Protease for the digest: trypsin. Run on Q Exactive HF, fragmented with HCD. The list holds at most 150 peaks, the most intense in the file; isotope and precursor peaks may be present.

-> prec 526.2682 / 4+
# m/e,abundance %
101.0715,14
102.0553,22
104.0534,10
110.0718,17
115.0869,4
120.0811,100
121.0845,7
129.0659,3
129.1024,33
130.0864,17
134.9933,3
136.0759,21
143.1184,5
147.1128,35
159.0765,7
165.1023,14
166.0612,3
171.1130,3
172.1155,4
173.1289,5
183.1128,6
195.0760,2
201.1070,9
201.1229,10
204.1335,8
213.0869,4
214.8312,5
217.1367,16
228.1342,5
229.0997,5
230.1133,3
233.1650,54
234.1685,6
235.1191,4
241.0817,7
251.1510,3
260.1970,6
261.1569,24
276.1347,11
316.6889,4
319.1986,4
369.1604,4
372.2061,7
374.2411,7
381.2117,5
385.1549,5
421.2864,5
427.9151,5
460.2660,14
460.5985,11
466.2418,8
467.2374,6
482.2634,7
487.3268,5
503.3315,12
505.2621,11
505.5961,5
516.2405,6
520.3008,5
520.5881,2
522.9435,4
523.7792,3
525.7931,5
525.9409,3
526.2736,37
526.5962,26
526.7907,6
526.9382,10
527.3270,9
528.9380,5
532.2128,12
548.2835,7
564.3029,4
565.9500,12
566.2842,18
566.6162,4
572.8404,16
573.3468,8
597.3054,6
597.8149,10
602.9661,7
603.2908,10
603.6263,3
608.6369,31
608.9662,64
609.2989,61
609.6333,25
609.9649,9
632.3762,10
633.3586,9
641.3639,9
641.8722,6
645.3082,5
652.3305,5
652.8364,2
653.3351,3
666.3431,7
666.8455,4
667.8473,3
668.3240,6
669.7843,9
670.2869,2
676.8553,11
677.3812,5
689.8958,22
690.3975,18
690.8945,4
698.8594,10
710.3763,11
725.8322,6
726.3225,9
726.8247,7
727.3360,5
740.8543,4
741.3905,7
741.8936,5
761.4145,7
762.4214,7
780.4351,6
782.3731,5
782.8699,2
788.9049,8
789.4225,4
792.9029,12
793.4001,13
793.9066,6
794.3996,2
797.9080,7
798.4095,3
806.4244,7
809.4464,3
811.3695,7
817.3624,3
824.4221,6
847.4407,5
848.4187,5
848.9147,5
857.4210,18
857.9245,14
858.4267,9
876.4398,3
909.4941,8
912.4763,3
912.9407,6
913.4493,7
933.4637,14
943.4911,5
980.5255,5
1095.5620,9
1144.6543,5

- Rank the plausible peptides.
  LFQECCPHSTDRVVLIGGK 99%

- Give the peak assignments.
  immonium Q = 101.0715; immonium E = 102.0553; immonium H = 110.0718; immonium F = 120.0811; immonium F isotope = 121.0845; y1-H2O = 129.1024; y1-NH3 = 130.0864; y1 = 147.1128; y2 = 204.1335; int IGG = 228.1342; a2 = 233.1650; a2 isotope = 234.1685; b2 = 261.1569; y4 = 374.2411; y8++ = 421.2864; y12+++ = 427.9151; y13+++ = 460.2660; y13+++ isotope = 460.5985; y5 = 487.3268; y15+++ = 528.9380; y11++ = 572.8404; y11++ isotope = 573.3468; y12++ = 641.3639; y13++ = 689.8958; y13++ isotope = 690.3975; y13++ 2nd isotope = 690.8945; y14++ = 741.3905; y14++ isotope = 741.8936; y15++ = 792.9029; y15++ isotope = 793.4001; y15++ 2nd isotope = 793.9066; y16-H2O++ = 848.4187; y16-H2O++ isotope = 848.9147; y16++ = 857.4210; y16++ isotope = 857.9245; y16++ 2nd isotope = 858.4267; b16-NH3++ = 912.9407; b16-NH3++ isotope = 913.4493; y11 = 1144.6543

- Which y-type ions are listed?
  y1, y2, y4, y5, y8, y11, y12, y13, y14, y15 and y16.

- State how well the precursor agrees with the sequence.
  The m/z should be 526.2685 in theory, so the error is -0.6 ppm.

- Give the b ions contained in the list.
  b2.